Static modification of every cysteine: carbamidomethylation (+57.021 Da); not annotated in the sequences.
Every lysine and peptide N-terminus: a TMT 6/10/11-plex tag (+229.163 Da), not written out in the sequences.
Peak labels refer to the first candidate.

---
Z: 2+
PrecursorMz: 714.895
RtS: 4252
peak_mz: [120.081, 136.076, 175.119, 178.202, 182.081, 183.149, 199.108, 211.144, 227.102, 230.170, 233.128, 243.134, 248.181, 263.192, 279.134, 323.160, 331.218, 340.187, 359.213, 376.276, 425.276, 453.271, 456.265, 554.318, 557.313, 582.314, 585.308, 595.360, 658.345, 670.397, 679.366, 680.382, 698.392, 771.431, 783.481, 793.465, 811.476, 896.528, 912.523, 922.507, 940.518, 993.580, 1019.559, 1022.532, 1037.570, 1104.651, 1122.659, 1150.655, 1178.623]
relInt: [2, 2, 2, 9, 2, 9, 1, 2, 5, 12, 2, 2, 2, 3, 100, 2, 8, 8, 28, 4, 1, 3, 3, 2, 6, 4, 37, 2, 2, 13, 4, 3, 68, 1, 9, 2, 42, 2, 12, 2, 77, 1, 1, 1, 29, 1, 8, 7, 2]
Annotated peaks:
- 182.081: y1
- 279.134: y2
- 359.213: b1
- 456.265: b2
- 585.308: b3
- 698.392: b4
- 811.476: b5
- 940.518: b6
- 1037.570: b7
- 1150.655: b8
- 680.382: b4-H2O
- 793.465: b5-H2O
- 922.507: b6-H2O
- 1019.559: b7-H2O
- 331.218: a1
- 557.313: a3
- 670.397: a4
- 783.481: a5
- 912.523: a6
- 1122.659: a8
- 183.149: internal PI-CO
- 199.108: internal PE-CO
- 211.144: internal PI
- 227.102: internal PE
- 243.134: internal EL
- 340.187: internal PEL
- 453.271: internal PELL
- 582.314: internal PELLE
- 679.366: internal PELLEP
- 136.076: imm. Y
- 230.170: intact tag
Interpretation: EPELLEPIPY
Certainty: 99%
Alternative assignments: -
PTMs: only the fixed ones | Calculated monoisotopic mass: 1427.7751 Da | Matched intensity: 93% | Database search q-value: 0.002 | Measured neutral mass: 1427.775 Da | Residues whose order the peaks leave open: none

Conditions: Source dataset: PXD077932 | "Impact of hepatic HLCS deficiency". The sample material stems from Mus musculus. Sample details: run type: fraction series; material: liver; genotype: Hlcs floxed; time: 24 h fasted; tmt mix: eGFP-injected control and iCre-injected Hlcs liver knockout; fraction: 24. The protease here was trypsin. Spectra were acquired by HCD fragmentation; the instrument was Orbitrap Fusion Lumos.